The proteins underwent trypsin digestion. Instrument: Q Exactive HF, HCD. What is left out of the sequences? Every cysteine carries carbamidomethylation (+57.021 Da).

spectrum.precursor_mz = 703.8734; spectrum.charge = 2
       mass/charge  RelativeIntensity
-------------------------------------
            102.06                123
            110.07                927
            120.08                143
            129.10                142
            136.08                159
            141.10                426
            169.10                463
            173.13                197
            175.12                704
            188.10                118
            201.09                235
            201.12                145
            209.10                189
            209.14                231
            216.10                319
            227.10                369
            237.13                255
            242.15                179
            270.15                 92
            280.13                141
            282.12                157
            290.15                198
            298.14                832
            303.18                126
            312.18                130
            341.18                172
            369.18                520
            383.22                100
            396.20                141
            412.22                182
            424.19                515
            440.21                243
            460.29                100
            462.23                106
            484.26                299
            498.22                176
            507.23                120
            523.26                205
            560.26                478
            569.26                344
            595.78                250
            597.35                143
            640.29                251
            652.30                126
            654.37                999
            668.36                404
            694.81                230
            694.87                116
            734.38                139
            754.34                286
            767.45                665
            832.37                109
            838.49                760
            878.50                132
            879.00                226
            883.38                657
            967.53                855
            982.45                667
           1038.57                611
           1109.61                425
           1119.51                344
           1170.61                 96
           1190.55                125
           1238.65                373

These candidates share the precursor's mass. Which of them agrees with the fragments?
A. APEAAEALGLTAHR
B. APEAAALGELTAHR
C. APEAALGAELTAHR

APEAAEALGLTAHR, candidate A.

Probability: 99%
Labelled peaks:
102.06	imm. E
110.07	imm. H
141.10	a2
169.10	b2
175.12	y1
201.09	int EA
209.10	int AH
227.10	int PE
242.15	int ALG
270.15	a3
280.13	b3-H2O
298.14	b3
312.18	y2
341.18	a4
369.18	b4
383.22	y3
412.22	a5
440.21	b5
484.26	y4
498.22	int PEAAE
569.26	b6
597.35	y5
640.29	b7
654.37	y6
668.36	y13++
694.87	parent-H2O++
767.45	y7
838.49	y8
967.53	y9
1038.57	y10
1109.61	y11
1238.65	y12